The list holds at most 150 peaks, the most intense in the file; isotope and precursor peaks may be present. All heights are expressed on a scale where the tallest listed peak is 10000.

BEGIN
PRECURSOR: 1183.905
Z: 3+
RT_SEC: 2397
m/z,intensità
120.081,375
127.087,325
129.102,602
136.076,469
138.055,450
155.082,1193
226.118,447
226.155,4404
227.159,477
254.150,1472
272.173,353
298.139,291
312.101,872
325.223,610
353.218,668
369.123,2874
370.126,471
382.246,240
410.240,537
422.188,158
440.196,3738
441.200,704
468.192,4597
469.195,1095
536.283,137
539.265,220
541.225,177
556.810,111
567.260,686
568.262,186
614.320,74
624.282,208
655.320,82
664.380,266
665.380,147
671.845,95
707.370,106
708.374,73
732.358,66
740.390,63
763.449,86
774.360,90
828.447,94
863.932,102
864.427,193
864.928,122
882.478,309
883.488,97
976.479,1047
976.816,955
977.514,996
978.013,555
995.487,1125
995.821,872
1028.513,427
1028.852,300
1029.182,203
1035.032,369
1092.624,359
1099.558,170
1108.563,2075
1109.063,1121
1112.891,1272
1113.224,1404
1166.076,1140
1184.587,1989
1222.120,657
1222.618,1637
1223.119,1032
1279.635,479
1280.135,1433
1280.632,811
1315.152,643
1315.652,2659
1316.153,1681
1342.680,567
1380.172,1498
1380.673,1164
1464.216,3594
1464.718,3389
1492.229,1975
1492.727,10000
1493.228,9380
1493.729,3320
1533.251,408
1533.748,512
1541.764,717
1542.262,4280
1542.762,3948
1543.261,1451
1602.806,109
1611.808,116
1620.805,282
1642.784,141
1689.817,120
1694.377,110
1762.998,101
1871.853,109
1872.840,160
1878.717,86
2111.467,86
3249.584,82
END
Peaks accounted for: y_2+ (272.173) | y_4+ (536.283) | y_5+ (664.380) | y_6+ (763.449) | y_9++ (556.810) | y_10++ (614.320) | y_14++ (863.932) | y_20++ (1222.120) | y_21++ (1279.635) | y_22++ (1315.152) | y_26++ (1492.229) | y_27++ (1541.764) | b_3+ (312.101) | b_4+ (369.123) | b_5+ (468.192) | b_6+ (567.260) | b_7+ (624.282) | y_18-NH3++ (1099.558) | y_27-NH3++ (1533.251) | b_9-H2O+ (774.360) | a_5+ (440.196) | a_6+ (539.265) | internal APG (226.118) | internal PGV (254.150) | internal PAE (298.139) | internal PGVV (353.218) | internal PGVVG (410.240) | immonium F (120.081) | immonium Y (136.076) | b_4+ M+1 (370.126) | a_5+ M+1 (441.200) | b_5+ M+1 (469.195) | b_6+ M+1 (568.262) | y_5+ M+1 (665.380) | y_14++ M+1 (864.427) | y_14++ M+2 (864.928) | y_20++ M+1 (1222.618) | y_20++ M+2 (1223.119) | y_21++ M+1 (1280.135) | y_21++ M+2 (1280.632) | y_27-NH3++ M+1 (1533.748)
Leading candidate: C[Pyro-carbamidomethyl]APGVVGPAEADIDFDIIRNDNDTFTVKYTPR
Match confidence: about even
Observed mass: 3548.693 Da

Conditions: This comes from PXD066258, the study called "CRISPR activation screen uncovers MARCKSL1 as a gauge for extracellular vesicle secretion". The origin of the sample is Homo sapiens. The proteins underwent trypsin digestion. The peptide ions were fragmented by HCD.